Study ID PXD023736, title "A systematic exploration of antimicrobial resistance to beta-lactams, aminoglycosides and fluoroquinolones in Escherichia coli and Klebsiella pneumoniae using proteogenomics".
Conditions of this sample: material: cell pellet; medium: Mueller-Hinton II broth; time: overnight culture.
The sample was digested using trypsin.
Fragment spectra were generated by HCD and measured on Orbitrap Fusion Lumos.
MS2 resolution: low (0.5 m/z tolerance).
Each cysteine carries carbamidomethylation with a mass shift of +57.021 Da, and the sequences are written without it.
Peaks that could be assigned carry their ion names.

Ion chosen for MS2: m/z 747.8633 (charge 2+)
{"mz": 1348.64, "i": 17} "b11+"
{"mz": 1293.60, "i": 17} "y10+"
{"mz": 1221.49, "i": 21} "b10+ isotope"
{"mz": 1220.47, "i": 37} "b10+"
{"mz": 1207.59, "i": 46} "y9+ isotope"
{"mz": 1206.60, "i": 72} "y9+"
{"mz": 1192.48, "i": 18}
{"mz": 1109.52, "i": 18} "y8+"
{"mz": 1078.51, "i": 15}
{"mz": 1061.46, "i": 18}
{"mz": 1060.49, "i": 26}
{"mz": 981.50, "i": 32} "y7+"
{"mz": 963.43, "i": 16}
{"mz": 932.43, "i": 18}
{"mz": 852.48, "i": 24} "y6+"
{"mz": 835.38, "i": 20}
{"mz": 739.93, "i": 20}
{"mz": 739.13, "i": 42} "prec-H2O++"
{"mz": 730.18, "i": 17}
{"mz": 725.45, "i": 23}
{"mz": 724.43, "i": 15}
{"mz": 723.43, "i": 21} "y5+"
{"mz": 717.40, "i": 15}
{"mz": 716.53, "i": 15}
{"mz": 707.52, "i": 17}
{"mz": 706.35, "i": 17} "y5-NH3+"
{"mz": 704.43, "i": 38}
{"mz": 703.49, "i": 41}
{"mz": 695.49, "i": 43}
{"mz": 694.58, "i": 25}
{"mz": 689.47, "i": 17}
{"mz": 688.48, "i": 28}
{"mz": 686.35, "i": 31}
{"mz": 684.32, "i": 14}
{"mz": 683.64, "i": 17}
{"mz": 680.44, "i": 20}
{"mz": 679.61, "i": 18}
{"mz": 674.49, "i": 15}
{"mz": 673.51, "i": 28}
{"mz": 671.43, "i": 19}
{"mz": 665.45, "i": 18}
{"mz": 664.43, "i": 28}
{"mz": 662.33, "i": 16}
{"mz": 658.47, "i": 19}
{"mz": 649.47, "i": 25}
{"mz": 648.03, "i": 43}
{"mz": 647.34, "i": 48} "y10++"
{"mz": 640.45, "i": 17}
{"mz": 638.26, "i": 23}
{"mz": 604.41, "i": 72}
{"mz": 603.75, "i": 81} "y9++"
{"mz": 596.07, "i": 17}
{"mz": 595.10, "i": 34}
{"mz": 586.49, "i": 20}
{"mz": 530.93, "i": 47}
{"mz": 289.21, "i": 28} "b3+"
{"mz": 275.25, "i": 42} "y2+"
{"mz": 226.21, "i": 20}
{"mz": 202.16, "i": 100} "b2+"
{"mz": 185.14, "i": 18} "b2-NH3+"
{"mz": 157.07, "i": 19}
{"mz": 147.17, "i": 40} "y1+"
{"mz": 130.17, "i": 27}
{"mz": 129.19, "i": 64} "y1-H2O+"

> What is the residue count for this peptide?
12 residues.

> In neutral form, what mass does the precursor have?
Computed: 1493.712 Da. Method: (m/z − 1.00728) × 2.

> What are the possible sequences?
SNSPQEERYEKK
Assignment confidence: 0.99
Lower-ranked matches: nothing close

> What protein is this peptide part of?
UPF0339 protein YegP (yegP, Q8X7I0), residues 48 to 59.

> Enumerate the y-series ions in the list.
y1, y2, y5, y6, y7, y8, y9 and y10.

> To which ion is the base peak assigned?
m/z 202.16 corresponds to b2+, i.e. the first 2 residues (SN), charge 1+.